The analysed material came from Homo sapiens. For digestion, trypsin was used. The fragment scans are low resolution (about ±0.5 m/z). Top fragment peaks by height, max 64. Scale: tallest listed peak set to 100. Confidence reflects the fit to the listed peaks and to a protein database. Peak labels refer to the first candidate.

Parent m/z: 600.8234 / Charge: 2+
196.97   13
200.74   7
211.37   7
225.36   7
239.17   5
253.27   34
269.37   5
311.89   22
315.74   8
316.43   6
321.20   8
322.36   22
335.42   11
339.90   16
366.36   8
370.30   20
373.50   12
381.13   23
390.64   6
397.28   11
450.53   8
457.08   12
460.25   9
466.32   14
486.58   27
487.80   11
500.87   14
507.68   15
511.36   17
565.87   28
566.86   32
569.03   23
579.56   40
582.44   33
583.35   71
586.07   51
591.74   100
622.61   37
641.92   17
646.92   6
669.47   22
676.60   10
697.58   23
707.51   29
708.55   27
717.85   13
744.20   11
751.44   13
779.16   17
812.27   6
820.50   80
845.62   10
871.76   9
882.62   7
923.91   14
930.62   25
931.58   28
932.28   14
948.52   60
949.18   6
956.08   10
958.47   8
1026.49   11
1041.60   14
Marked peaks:
mz,ion
322.36,y2
450.53,y3
579.56,y4
707.51,y5
820.50,y6
948.52,y7
253.27,b2
381.13,b3
622.61,b5
751.44,b6
1026.49,b8
930.62,y7-H2O
931.58,y7-NH3
225.36,a2
591.74,precursor-H2O^2+
Peptide candidates:
- (+26.02)-LLQLQEQM(+15.99)R (prob. 85%)
- anything else (prob. 15%)
PTMs: an acetaldehyde adduct on the N-terminus and oxidation on M8 | Monoisotopic mass: 1199.6332 Da | Precursor mass error: -0.8 ppm | Share of listed intensity explained: 40% | Order not fixed by the main ion series: L1-L2